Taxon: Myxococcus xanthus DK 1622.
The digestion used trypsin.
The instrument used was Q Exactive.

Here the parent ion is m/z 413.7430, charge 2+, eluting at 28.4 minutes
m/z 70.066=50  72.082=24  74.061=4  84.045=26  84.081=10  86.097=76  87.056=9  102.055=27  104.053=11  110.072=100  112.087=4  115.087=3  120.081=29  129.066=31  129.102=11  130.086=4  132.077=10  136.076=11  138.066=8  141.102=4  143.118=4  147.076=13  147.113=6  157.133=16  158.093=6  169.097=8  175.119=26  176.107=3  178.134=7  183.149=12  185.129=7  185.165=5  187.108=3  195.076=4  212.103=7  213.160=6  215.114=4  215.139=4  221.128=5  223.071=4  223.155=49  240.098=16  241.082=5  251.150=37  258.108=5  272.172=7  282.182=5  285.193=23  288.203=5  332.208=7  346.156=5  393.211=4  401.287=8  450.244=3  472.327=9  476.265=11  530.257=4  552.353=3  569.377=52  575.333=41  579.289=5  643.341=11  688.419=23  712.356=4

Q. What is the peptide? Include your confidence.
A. EQPALLR
How sure: very strong

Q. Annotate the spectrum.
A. 70.066 (imm(P)), 84.045 (imm(E-H2O)), 86.097 (imm(L/I)), 102.055 (a1), 112.087 (imm(R-NH3)), 158.093 (y1-NH3), 175.119 (y1), 240.098 (b2-H2O), 241.082 (b2-NH3), 258.108 (b2), 282.182 (PAL internal), 285.193 (y5++), 288.203 (y2), 401.287 (y3), 472.327 (y4), 552.353 (y5-NH3), 569.377 (y5)

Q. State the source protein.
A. Periplasmic chaperone PpiD (MXAN_2644, Q1D910), residues 401 to 407.

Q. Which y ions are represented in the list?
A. y1, y2, y3, y4 and y5.

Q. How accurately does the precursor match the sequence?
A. The calculated value is m/z 413.7427, and the resulting error is +0.7 ppm.